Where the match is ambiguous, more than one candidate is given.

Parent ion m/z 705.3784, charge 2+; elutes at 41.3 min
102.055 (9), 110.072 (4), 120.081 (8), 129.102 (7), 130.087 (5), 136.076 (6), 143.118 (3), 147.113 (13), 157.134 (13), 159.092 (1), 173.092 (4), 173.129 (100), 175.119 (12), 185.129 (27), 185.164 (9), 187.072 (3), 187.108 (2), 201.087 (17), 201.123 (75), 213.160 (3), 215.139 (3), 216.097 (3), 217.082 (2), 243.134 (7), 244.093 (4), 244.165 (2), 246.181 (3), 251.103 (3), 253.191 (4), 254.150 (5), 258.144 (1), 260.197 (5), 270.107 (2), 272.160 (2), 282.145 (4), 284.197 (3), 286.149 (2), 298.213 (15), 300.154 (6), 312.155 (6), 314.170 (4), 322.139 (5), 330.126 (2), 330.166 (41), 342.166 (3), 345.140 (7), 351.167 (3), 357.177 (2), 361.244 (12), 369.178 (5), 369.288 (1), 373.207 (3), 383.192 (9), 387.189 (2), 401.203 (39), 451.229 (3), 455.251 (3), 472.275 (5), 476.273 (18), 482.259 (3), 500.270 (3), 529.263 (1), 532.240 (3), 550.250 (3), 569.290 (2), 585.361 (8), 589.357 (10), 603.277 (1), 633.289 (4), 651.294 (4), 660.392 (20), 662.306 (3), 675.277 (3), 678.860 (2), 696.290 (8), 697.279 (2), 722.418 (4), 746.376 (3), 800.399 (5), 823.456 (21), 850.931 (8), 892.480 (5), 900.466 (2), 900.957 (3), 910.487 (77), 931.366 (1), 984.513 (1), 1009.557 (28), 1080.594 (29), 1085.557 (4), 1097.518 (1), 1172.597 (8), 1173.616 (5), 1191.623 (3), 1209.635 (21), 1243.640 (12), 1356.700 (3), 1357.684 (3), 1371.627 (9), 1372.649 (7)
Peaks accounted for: 147.113 is y1; 260.197 is y2; 361.244 is y3; 476.273 is y4; 589.357 is y5; 660.392 is y6; 823.456 is y7; 910.487 is y8; 1009.557 is y9; 1080.594 is y10; 1209.635 is y11; 201.123 is b2; 330.166 is b3; 401.203 is b4; 500.270 is b5; 129.102 is y1-H2O; 130.087 is y1-NH3; 892.480 is y8-H2O; 1191.623 is y11-H2O; 312.155 is b3-H2O; 383.192 is b4-H2O; 482.259 is b5-H2O; 569.290 is b6-H2O; 173.129 is a2; 373.207 is a4; 472.275 is a5; 157.134 is AI-CO internal; 173.092 is EA-CO internal; 185.129 is AI internal; 187.108 is VS internal; 201.087 is EA internal; 215.139 is TL internal; 217.082 is DT internal; 243.134 is LE internal; 251.103 is SY internal; 258.144 is AVS internal; 282.145 is EAV-H2O internal; 300.154 is EAV internal; 314.170 is LEA internal; 322.139 is SYA internal; 387.189 is EAVS internal; 102.055 is imm(E); 136.076 is imm(Y)
Rank 1: SLEAVSYAIDTLK, 99%
Modified residues: none | Formula: C63H104N14O22 | Calculated mass: 1408.7450 Da | Mass error: -1.9 ppm | Explained intensity: 74% | Protein: Molybdopterin synthase catalytic subunit (MOCS2, O96007) | Species: Homo sapiens

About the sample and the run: Sampled organism(s): Homo sapiens. Sample conditions: run type: fraction series; strain: Hep3B; material: cells; health: hepatocellular carcinoma; method: Q Exactive, data-dependent LC-MS/MS; fraction: fraction 10. Tandem mass spectra were obtained by HCD.